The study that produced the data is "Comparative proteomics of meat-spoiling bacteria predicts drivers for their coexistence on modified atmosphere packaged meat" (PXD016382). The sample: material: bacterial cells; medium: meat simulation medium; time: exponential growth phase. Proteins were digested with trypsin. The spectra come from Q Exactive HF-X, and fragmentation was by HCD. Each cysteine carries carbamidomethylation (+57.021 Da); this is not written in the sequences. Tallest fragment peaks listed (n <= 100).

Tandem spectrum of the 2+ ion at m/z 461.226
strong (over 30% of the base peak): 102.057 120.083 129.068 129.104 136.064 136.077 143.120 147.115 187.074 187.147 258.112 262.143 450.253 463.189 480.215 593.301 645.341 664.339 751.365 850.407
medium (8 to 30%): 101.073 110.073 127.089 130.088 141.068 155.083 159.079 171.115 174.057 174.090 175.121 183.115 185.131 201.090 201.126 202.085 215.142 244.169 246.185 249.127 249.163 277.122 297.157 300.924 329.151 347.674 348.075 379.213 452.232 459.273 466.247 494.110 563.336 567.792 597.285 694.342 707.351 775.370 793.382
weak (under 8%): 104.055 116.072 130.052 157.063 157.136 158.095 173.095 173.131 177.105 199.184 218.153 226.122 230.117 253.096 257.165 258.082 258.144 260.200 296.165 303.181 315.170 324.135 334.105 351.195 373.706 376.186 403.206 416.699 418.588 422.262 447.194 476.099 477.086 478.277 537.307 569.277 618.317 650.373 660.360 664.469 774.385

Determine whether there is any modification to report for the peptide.
Yes, specifically dioxidation on W6.

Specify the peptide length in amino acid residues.
8 amino acid residues.

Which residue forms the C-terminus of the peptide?
Lysine, i.e. K.

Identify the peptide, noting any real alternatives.
AGEALW[Dioxidation]DK
Confidence in the match: very likely, 90%

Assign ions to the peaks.
101.073 (a2+); 102.057 (immonium E); 129.068 (b2+); 129.104 (y1-H2O+); 130.088 (y1-NH3+); 147.115 (y1+); 230.117 (a3+); 258.112 (b3+); 262.143 (y2+); 297.157 (y4++); 329.151 (b4+); 403.206 (int(ALW[Dioxidation])); 416.699 (y7-H2O++); 447.194 (int(LW[Dioxidation]D)); 463.189 (y3-NH3+); 480.215 (y3+); 593.301 (y4+); 664.339 (y5+); 775.370 (y6-H2O+); 793.382 (y6+); 850.407 (y7+)

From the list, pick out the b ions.
b2, b3 and b4.